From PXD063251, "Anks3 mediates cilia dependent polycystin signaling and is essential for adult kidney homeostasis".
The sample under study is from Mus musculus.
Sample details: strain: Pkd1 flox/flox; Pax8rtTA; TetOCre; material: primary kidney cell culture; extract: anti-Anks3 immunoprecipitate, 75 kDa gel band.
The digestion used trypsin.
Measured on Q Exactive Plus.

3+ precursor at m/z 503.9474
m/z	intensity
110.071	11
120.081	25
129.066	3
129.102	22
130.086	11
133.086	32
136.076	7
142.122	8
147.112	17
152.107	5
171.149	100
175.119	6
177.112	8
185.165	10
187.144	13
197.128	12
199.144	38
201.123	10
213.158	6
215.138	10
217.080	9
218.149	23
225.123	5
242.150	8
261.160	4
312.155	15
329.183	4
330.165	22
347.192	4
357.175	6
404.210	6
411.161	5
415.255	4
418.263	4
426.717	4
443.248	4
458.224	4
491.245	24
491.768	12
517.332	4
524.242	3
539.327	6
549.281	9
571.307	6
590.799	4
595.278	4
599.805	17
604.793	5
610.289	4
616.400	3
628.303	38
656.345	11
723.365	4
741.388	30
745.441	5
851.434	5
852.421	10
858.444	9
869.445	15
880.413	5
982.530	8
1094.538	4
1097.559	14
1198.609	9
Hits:
1) VVLTDLQLHSGEAK - very high
PTMs: none
Formula: C66H112N18O22
Precursor mass error: +0.3 ppm
Bond coverage: 12 of 13
Species: Mus musculus
Neutral mass: 1508.820 Da
Order not shown by the fragments: none
Interpreted peaks: 110.071 = imm. H | 129.102 = y1-18 | 130.086 = y1-17 | 147.112 = y1 | 171.149 = a2 | 185.165 = internal-VL-28 | 187.144 = internal-LT-28 | 197.128 = internal-LT-18 | 199.144 = b2 | 201.123 = y2-17 | 213.158 = internal-VL | 215.138 = internal-LT | 217.080 = internal-TD | 218.149 = y2 | 242.150 = internal-LQ | 329.183 = y3-18 | 330.165 = y3-17 | 347.192 = y3 | 357.175 = internal-DLQ | 404.210 = y4 | 411.161 = internal-HSGE | 426.717 = y8-17(2+) | 443.248 = internal-LTDL | 458.224 = internal-TDLQ | 491.245 = y5 | 491.768 = y9(2+) | 549.281 = y10(2+) | 590.799 = y11-18(2+) | 599.805 = y11(2+) | 610.289 = y6-18 | 628.303 = y6 | 656.345 = y12(2+) | 741.388 = y7 | 851.434 = y8-18 | 852.421 = y8-17 | 869.445 = y8 | 982.530 = y9 | 1097.559 = y10 | 1198.609 = y11